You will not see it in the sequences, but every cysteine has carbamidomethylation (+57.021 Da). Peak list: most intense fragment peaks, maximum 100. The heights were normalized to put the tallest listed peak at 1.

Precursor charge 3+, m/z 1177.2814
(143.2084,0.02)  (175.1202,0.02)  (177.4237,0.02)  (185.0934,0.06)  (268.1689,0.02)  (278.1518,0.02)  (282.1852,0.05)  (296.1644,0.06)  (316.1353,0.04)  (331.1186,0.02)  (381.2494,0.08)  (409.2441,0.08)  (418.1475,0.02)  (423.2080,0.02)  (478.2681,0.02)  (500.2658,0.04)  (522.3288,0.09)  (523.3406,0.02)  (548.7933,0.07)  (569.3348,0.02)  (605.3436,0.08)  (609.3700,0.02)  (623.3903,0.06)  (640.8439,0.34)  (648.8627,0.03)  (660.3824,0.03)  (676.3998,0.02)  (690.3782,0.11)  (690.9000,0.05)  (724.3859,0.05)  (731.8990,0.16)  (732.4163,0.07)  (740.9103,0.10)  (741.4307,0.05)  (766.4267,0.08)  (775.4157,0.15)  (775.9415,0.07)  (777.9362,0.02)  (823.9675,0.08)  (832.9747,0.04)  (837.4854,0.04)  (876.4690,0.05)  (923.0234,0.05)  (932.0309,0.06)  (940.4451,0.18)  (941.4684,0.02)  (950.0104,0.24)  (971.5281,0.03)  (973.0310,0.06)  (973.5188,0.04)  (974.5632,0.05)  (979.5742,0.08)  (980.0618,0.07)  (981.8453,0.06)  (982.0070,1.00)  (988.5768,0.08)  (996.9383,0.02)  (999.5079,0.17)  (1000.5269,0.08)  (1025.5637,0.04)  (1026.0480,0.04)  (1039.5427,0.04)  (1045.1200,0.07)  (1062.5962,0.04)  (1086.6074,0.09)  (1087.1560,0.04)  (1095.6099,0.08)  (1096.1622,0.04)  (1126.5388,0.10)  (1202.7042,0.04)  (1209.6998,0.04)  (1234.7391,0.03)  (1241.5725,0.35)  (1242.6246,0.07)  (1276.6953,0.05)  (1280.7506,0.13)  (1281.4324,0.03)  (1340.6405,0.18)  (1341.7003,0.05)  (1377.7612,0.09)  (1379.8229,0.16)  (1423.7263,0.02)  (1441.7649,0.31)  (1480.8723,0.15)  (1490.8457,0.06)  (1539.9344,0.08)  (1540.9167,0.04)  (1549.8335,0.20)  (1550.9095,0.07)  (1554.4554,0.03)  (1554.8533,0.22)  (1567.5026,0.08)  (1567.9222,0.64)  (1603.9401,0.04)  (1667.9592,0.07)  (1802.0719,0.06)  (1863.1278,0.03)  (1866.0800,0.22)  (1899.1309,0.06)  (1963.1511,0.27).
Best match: PSMPSRPFVPLAVTSPPTLLTVDSVTDTTVTM(ox)R
Estimated probability: 0.90
Calculated monoisotopic mass: 3528.8208 Da
Protein: Myosin-binding protein C, slow-type (MYBPC1, Q00872)
Location: 705-737
Organism: Homo sapiens
Peak identities: 175.12 [y1]; 185.09 [b2]; 278.15 [PPT-H2O internal]; 282.19 [PLA internal]; 296.16 [PPT internal]; 316.14 [b3]; 381.25 [VPLA internal]; 409.24 [PPTL internal]; 423.21 [y3]; 500.27 [b9(2+)]; 522.33 [PPTLL internal]; 548.79 [b10(2+)]; 569.33 [PLAVTS internal]; 640.84 [b12(2+)]; 690.38 [b13(2+)]; 731.90 [b14-H2O(2+)]; 740.91 [b14(2+)]; 775.42 [b15-H2O(2+)]; 940.45 [y8]; 950.01 [y18-CH4SO(2+)]; 982.01 [y18(2+)]; 999.51 [b9]; 1086.61 [b21-H2O(2+)]; 1095.61 [b21(2+)]; 1126.54 [y10]; 1241.57 [y11]; 1340.64 [y12]; 1549.83 [b15-H2O]

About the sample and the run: organism=Homo sapiens. The proteins had been digested by trypsin. Fragmentation used: HCD.